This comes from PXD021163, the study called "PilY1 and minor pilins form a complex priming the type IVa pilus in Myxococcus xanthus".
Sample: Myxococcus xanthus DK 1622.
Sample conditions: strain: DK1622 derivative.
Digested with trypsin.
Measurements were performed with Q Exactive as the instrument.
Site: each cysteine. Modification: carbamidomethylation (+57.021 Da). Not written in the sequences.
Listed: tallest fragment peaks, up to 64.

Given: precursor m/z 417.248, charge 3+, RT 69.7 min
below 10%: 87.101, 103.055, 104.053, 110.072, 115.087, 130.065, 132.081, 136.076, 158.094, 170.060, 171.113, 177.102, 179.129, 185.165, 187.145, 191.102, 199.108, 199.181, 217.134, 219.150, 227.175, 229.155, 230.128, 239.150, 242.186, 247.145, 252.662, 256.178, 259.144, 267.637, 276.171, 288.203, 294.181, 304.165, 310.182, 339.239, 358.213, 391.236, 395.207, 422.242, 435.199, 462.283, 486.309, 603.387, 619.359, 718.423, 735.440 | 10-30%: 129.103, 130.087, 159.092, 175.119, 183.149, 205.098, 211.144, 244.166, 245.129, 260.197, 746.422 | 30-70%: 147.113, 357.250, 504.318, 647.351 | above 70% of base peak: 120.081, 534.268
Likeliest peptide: VRYDLVFPLK
Conf.: near certain
Next best: none
Modifications: none
Calculated mass: 1248.7230 Da
Cleavages seen: 7 of 9
Protein match: 4-alpha-glucanotransferase (malQ, Q1CYD7)
Location: 109-118
Taxon: Myxococcus xanthus
Order taken from the database: V1-R2, Y3-D4
Fragment ions: 147.113 y(1), 260.197 y(2), 357.250 y(3), 179.129 y(3)(2+), 504.318 y(4), 252.662 y(4)(2+), 603.387 y(5), 256.178 b(2), 534.268 b(4), 267.637 b(4)(2+), 647.351 b(5), 746.422 b(6), 129.103 y(1)-18, 130.087 y(1)-17, 242.186 y(2)-18, 339.239 y(3)-18, 486.309 y(4)-18, 239.150 b(2)-17, 120.081 b(2)-17(2+), 619.359 a(5), 718.423 a(6), 183.149 int PL-28, 211.144 int PL, 217.134 int FP-28, 219.150 int VF-28, 245.129 int FP, 247.145 int VF, 358.213 int FPL, 435.199 int RYD, 136.076 imm(Y)